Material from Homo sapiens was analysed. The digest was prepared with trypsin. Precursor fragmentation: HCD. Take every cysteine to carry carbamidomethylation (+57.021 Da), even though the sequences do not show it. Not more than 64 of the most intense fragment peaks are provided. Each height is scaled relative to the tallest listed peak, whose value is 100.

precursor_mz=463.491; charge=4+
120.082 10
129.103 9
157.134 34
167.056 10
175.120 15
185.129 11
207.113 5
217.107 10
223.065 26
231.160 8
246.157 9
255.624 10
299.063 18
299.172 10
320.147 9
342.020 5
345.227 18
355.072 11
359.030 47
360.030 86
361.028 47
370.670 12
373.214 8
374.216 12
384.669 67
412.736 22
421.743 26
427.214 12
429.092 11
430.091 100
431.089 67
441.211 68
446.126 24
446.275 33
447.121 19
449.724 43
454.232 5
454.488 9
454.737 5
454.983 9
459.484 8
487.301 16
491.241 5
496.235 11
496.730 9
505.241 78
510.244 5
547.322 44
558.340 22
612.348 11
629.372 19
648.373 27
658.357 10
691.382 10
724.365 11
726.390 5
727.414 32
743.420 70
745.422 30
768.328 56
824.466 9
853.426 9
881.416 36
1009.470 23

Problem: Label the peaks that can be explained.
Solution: {"175.12": "y(1) +R", "246.16": "y(2) +A", "345.23": "y(3) +V", "446.28": "y(4) +T", "547.32": "y(5) +T", "648.37": "y(6) +T", "745.42": "y(7) +P", "373.21": "y(7)^2", "421.74": "y(8)^2 +P", "510.24": "b(4)", "255.62": "b(4)^2", "320.15": "b(5)^2 +E", "768.33": "b(6) +E", "384.67": "b(6)^2", "881.42": "b(7) +L", "441.21": "b(7)^2", "1009.47": "b(8) +Q", "505.24": "b(8)^2", "727.41": "y(7)-H2O", "824.47": "y(8)-H2O", "412.74": "y(8)-H2O^2", "496.24": "b(8)-H2O^2", "496.73": "b(8)-NH3^2"}

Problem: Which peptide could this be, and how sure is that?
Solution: HRTDEELQPPTTTVAR
P(correct): 0.99

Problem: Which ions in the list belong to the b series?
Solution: b4, b5, b6, b7 and b8.

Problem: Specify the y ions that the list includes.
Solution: y1, y2, y3, y4, y5, y6, y7 and y8.